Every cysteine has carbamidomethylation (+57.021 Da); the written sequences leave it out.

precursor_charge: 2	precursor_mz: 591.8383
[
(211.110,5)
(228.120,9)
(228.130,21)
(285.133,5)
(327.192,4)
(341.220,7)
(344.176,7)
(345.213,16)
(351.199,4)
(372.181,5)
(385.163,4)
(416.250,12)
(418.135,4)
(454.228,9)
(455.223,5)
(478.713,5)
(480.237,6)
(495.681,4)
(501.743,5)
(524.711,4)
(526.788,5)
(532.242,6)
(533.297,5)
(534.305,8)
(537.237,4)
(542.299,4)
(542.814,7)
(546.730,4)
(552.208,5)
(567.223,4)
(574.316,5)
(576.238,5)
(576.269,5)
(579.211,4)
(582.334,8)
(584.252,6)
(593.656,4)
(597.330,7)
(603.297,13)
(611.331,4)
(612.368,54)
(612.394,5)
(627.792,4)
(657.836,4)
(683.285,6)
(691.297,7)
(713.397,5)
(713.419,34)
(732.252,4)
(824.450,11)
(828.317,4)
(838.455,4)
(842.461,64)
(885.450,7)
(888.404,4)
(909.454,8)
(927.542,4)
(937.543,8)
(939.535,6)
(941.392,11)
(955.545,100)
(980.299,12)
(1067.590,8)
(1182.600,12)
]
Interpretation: VQIETPVAPTK
Certainty: 99%
Molecular formula: C53H91N13O17; Calculated mass: 1181.6656 Da; Error: -3.0 ppm; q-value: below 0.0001; Peptide ends: one end was not made by the enzyme; Order not shown by the fragments: P6-V7, P9-K11
Marked peaks:
[
(211.110,5) [b2-NH3]
(228.120,9) [n/a]
(228.130,21) [b2]
(285.133,5) [n/a]
(327.192,4) [n/a]
(341.220,7) [b3]
(344.176,7) [n/a]
(345.213,16) [y3]
(351.199,4) [n/a]
(372.181,5) [n/a]
(385.163,4) [n/a]
(416.250,12) [y4]
(418.135,4) [n/a]
(454.228,9) [n/a]
(455.223,5) [n/a]
(478.713,5) [n/a]
(480.237,6) [n/a]
(495.681,4) [n/a]
(501.743,5) [n/a]
(524.711,4) [n/a]
(526.788,5) [n/a]
(532.242,6) [n/a]
(533.297,5) [y10-H2O++]
(534.305,8) [n/a]
(537.237,4) [n/a]
(542.299,4) [y10++]
(542.814,7) [n/a]
(546.730,4) [n/a]
(552.208,5) [n/a]
(567.223,4) [n/a]
(574.316,5) [n/a]
(576.238,5) [n/a]
(576.269,5) [n/a]
(579.211,4) [n/a]
(582.334,8) [n/a]
(584.252,6) [n/a]
(593.656,4) [n/a]
(597.330,7) [n/a]
(603.297,13) [n/a]
(611.331,4) [n/a]
(612.368,54) [y6]
(612.394,5) [n/a]
(627.792,4) [n/a]
(657.836,4) [n/a]
(683.285,6) [n/a]
(691.297,7) [n/a]
(713.397,5) [n/a]
(713.419,34) [y7]
(732.252,4) [n/a]
(824.450,11) [y8-H2O]
(828.317,4) [n/a]
(838.455,4) [b8]
(842.461,64) [y8]
(885.450,7) [n/a]
(888.404,4) [n/a]
(909.454,8) [n/a]
(927.542,4) [n/a]
(937.543,8) [y9-H2O]
(939.535,6) [n/a]
(941.392,11) [n/a]
(955.545,100) [y9]
(980.299,12) [n/a]
(1067.590,8) [n/a]
(1182.600,12) [n/a]
]

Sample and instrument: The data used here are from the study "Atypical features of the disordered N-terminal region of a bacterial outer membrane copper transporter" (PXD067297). Organism: Caulobacter vibrioides NA1000. Sample conditions: strain: NA1000; medium: PYE. Proteins were digested with trypsin. For these measurements the instrument was timsTOF Pro.